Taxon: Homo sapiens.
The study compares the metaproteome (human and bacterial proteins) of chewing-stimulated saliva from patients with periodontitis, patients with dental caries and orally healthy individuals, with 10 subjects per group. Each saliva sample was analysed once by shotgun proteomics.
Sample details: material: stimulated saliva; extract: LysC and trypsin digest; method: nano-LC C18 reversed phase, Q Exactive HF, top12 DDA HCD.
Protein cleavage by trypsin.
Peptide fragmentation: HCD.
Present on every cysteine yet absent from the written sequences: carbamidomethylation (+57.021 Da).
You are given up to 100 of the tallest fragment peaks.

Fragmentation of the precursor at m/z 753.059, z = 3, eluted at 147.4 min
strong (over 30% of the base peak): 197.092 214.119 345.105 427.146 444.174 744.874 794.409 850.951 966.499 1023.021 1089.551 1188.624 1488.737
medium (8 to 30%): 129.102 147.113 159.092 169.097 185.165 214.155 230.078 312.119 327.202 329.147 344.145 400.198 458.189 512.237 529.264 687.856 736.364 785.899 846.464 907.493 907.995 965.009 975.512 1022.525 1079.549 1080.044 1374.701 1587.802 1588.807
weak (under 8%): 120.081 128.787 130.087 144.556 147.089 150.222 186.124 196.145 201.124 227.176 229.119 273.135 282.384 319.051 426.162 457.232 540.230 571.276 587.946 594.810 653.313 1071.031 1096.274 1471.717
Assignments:
y1 147.11
y16^2 965.01
y17^2 1022.53
y18^2 1079.55
b2 214.12
b3 329.15
b4 444.17
y1-H2O 129.10
y1-NH3 130.09
y18-NH3^2 1071.03
b2-NH3 197.09
b3-NH3 312.12
b4-H2O 426.16
b4-NH3 427.15
b5-NH3 540.23
b6-NH3 653.31
a2 186.12
IVN internal 327.20
DDI internal 344.15
NDD internal 345.11
VNW internal 400.20
DDII internal 457.23
NDDI internal 458.19
imm W 159.09
y17^2 M+1 1023.02
y18^2 M+1 1080.04
Best candidate: VNDDIIVNWVN(deam)ETLREAKK
P(correct): 0.45
Lower-ranked matches: VNDDIIVN(deam)WVNETLREAKK 0.40
Organism: Homo sapiens
Neutral mass: 2256.155 Da